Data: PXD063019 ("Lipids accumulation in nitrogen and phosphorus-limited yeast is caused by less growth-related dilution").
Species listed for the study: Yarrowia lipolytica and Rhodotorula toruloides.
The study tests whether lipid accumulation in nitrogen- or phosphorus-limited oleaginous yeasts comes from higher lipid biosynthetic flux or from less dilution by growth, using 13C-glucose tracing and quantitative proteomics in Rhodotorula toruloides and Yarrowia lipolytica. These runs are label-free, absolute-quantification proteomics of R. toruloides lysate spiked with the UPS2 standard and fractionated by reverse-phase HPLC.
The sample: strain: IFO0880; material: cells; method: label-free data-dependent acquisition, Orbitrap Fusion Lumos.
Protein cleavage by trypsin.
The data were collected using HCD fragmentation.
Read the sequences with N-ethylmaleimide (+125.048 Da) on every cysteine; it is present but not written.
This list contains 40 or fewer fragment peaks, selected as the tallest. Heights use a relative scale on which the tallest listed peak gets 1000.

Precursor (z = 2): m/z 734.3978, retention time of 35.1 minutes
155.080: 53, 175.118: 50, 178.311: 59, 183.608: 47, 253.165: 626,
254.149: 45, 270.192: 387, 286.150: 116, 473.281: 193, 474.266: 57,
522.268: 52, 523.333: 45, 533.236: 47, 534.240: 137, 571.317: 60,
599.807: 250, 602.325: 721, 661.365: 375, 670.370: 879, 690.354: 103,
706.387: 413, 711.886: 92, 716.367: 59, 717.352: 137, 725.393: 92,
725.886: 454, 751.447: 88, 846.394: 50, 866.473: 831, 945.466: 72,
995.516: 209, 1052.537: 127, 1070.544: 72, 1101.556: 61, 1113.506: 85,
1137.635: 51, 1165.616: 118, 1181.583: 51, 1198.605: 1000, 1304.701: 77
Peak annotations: y4 (473.281), y5 +E (602.325), y6 +D (717.352), y7 +E (846.394), y8 +V (945.466), y10 +GV (1101.556), y11 +P (1198.605), y11^2 (599.807), b2 +IR (270.192), b5 +PGV (523.333), b7 +VE (751.447), b8 +D (866.473), b9 +E (995.516), b10 +G (1052.537), b11 +L (1165.616), b12^2 +R (661.365), y2-17 (286.150), y11-17 (1181.583), b2-17 (253.165), b12-17 (1304.701), prec-18^2 (725.393), prec-17^2 (725.886), int. PG (155.080), int. PGV (254.149)
Top candidate: IRPGVVEDEGLRQ, confident
Share of listed intensity explained: 73%
Bond coverage: 10 of 12
Order not fixed by the main ion series: I1-R2, G4-V5